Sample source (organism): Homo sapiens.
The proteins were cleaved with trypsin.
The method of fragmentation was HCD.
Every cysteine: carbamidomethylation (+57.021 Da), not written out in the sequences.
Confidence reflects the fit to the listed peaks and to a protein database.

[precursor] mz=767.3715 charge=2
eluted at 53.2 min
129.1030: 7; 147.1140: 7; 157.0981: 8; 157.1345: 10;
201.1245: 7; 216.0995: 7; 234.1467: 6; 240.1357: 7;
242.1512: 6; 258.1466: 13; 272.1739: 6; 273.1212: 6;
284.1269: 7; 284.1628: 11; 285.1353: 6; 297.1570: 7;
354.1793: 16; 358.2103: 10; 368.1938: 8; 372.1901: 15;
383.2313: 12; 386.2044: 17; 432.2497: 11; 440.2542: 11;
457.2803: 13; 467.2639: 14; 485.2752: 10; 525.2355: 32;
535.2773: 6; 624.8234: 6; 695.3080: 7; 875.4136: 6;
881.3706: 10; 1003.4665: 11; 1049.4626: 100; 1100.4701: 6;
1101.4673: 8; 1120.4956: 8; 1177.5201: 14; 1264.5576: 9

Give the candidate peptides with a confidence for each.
{"VGLSGAPADACSTAQ[Deamidated]K": "99%"}

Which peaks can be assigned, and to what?
147.1140 y1 +K, 535.2773 y5, 695.3080 y6 +C, 881.3706 y8 +DA, 1049.4626 y10 +PA, 525.2355 y10^2, 1120.4956 y11 +A, 1177.5201 y12 +G, 1264.5576 y13 +S, 157.0981 b2 +VG, 485.2752 b6, 258.1466 y2-18, 467.2639 b6-18, 129.1030 a2, 457.2803 a6, 201.1245 int LS, 216.0995 int SGA, 240.1357 int APA, 284.1269 int PAD, 297.1570 int GAPA

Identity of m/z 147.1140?
The signal at m/z 147.1140 corresponds to y1, namely the last residue (K), charge 1+.